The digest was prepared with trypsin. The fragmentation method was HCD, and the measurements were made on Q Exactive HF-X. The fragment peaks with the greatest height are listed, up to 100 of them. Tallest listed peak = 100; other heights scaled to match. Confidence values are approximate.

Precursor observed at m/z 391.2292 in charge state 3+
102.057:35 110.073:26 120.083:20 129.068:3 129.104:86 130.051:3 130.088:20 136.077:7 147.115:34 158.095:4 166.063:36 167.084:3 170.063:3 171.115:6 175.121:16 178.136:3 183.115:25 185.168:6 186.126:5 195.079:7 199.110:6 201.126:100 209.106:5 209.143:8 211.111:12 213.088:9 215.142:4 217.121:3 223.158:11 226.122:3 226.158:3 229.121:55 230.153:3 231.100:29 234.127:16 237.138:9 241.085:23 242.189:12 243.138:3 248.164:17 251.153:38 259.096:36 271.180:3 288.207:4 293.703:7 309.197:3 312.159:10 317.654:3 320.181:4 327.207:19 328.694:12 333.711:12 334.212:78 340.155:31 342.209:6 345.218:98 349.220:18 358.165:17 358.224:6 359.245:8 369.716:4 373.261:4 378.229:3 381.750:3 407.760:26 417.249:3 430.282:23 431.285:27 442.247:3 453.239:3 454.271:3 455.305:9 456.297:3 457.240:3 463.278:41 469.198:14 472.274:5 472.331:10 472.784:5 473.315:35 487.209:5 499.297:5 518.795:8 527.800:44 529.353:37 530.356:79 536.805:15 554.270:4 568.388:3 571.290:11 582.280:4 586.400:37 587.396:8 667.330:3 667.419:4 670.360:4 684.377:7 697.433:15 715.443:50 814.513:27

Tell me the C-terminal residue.
Lysine (K)

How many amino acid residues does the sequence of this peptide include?
Number of residues: 10.

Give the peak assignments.
- y1, 147.115
- y2, 248.164
- y3, 345.218
- y4, 473.315
- y5, 586.400
- y5++, 293.703
- y6, 715.443
- y6++, 358.224
- y7, 814.513
- y7++, 407.760
- y9++, 536.805
- b2, 229.121
- b3, 358.165
- y1-H2O, 129.104
- y1-NH3, 130.088
- y2-H2O, 230.153
- y3-H2O, 327.207
- y4-H2O, 455.305
- y5-H2O, 568.388
- y6-H2O, 697.433
- y6-H2O++, 349.220
- y8-H2O++, 463.278
- y9-H2O++, 527.800
- b2-H2O, 211.111
- b3-H2O, 340.155
- a2, 201.126
- int. PT-CO, 171.115
- int. PT, 199.110
- int. EL-CO, 215.142
- int. KP, 226.158
- int. EE-CO, 231.100
- int. EE-H2O, 241.085
- int. LK, 242.189
- int. EL, 243.138
- int. EE, 259.096
- int. VEL, 342.209
- int. EEVE, 487.209
- imm(E), 102.057

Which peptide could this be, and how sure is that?
VEEVELKPTK (prob. 99%)

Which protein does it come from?
2,3-butanediol dehydrogenase (KII88_05910, A0AB35G017, Leuconostoc gelidum), residues 14 to 23; the same sequence is also encoded elsewhere (other genes: 1).